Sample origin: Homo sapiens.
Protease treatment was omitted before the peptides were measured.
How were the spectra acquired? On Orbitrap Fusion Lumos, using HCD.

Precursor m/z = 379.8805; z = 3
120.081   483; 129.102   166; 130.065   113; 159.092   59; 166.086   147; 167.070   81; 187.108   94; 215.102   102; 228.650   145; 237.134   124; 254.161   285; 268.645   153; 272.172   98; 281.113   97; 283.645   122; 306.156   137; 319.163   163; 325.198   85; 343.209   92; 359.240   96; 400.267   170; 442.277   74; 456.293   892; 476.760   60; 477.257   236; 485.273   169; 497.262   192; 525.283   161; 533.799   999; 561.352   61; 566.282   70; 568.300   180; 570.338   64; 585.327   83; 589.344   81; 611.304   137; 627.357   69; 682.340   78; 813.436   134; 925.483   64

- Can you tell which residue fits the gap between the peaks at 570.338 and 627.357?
  The step is 57.019; glycine (G) has residue mass 57.021 and matches it.

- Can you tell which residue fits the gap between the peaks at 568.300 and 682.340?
  The distance between the peaks is 114.040, which fits the residue mass of asparagine (N), 114.043.

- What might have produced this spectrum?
  APRWGNPRAL
Certainty: confident, 99%
Lower-ranked matches: none close

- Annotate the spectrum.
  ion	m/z
y9++	533.80
y4	456.29
internal-PR	254.16
internal-PRWG	497.26
b5	568.30
y8++	485.27
y9-NH3++	525.28
y4++	228.65
internal-PRWGN	611.30
y7	813.44
y3	359.24
b3	325.20
b6	682.34
y6	627.36
y5	570.34
y8-NH3++	476.76
immonium W	159.09

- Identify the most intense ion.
  What appears at m/z 533.799 is y9++, namely the last 9 residues (PRWGNPRAL), charge 2+.

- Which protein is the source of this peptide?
  2'-5'-oligoadenylate synthase 1 (OAS1, P00973), residues 123 to 132.

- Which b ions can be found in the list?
  b3, b5 and b6.